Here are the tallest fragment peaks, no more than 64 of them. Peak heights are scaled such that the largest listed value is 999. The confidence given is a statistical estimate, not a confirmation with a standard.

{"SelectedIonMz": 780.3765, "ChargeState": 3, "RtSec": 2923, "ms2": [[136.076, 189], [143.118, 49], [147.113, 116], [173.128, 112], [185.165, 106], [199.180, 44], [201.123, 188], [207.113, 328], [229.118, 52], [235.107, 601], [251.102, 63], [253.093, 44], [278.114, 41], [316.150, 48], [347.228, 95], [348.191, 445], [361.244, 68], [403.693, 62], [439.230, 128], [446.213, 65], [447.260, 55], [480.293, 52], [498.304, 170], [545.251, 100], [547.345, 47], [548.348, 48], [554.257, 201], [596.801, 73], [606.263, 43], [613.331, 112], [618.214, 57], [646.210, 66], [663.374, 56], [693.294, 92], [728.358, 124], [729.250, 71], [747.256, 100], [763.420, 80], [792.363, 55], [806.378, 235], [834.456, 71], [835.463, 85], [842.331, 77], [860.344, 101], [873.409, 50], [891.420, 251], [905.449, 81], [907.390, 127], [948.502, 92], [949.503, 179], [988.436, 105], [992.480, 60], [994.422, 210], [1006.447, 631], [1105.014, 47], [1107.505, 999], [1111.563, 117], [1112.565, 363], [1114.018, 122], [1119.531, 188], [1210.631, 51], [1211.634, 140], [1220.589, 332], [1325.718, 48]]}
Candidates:
* ISGYRNDVSDLIDYDDHTLK, almost certain
Modified residues: none
Formula: C101H155N27O37
Theoretical neutral mass: 2338.1077 Da
Precursor mass error: -0.0 ppm
Cleavages seen: 13 of 19
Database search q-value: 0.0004
Protein: Vitamin B12 transporter BtuB (btuB, Q8X714)
Species: Escherichia coli
Precursor neutral mass: 2338.108 Da
Peaks accounted for: b10 (1107.505), y8 (1006.447), b11 (1220.589), y7 (891.420), b7 (806.378), b10^2+ (554.257), imm(Y) (136.076), b2 (201.123), y9 (1119.531), y4 (498.304), y6 (728.358), y1 (147.113), a2 (173.128), y5 (613.331), y8-H2O (988.436), b10-H2O^2+ (545.251), b8 (905.449), y3 (361.244), y7^2+ (446.213), b7^2+ (403.693), b9 (992.480), internal DL (229.118), y4-H2O (480.293), y7-H2O (873.409), internal SDL (316.150), y19-NH3^2+ (1105.014), internal DH (253.093)

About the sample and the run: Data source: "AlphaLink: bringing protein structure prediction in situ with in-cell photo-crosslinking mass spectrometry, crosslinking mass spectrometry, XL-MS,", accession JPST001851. Sample: Escherichia coli. Conditions of this sample: run type: fraction series; strain: K12; material: cells; treatment: photo-leucine labelling and in-cell UV crosslinking; dose: 0.75 mM photo-leucine; time: 22 h growth; medium: M9 minimal medium with 0.2% glucose; extract: membrane fraction, crosslinked peptides enriched by SCX and SEC; fraction: SCX20_SEC10. The proteins underwent trypsin digestion. Spectra from Orbitrap Fusion Lumos.